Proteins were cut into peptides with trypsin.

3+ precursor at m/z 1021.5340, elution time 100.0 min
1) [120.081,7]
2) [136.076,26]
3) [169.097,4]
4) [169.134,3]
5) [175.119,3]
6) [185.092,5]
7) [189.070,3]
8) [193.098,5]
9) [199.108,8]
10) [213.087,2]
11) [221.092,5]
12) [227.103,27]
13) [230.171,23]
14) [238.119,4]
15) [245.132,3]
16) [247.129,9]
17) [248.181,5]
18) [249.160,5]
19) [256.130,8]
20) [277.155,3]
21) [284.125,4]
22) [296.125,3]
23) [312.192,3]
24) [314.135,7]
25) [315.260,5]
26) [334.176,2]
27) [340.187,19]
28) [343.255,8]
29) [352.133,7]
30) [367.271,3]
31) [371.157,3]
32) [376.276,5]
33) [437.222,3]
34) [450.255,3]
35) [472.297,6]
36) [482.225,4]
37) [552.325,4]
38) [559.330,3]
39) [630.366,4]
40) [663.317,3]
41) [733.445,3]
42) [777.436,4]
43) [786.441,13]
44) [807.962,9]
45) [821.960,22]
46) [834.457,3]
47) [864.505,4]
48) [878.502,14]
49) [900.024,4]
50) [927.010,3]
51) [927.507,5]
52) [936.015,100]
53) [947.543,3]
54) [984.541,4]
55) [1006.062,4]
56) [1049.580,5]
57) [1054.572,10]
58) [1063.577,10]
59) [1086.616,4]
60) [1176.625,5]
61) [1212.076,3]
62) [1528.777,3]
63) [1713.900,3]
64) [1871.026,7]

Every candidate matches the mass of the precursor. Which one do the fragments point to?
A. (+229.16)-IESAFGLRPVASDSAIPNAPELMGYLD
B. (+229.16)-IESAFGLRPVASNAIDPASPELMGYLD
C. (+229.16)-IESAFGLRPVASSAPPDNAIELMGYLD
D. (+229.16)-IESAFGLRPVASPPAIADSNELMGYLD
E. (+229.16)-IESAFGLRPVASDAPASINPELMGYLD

(+229.16)-IESAFGLRPVASNAIDPASPELMGYLD (B). Count the b and y ions that match: 11 for A, 17 for B, 10 for C, 10 for D and 11 for E.

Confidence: 0.99
Labelled peaks:
- y2, 247.129
- b1, 343.255
- b2, 472.297
- b3, 559.330
- b4, 630.366
- b5, 777.436
- b6, 834.457
- b7, 947.543
- b8^2, 552.325
- b13^2, 786.441
- b14^2, 821.960
- b15^2, 878.502
- b16, 1871.026
- b16^2, 936.015
- b17^2, 984.541
- b19^2, 1063.577
- b21^2, 1176.625
- b8-17, 1086.616
- b16-18^2, 927.010
- b16-17^2, 927.507
- b19-18^2, 1054.572
- a1, 315.260
- int PA, 169.097
- int SP, 185.092
- int MG, 189.070
- int GY-28, 193.098
- int PE-28, 199.108
- int DP, 213.087
- int GY, 221.092
- int PE, 227.103
- int PAS-18, 238.119
- int LM, 245.132
- int YL-28, 249.160
- int PAS, 256.130
- int YL, 277.155
- int DPA, 284.125
- int SPE-18, 296.125
- int SPE, 314.135
- int GYL, 334.176
- int PEL, 340.187
- int MGY, 352.133
- int DPAS, 371.157
- int PASPE, 482.225
- immonium F, 120.081
- immonium Y, 136.076
- tag ion, 230.171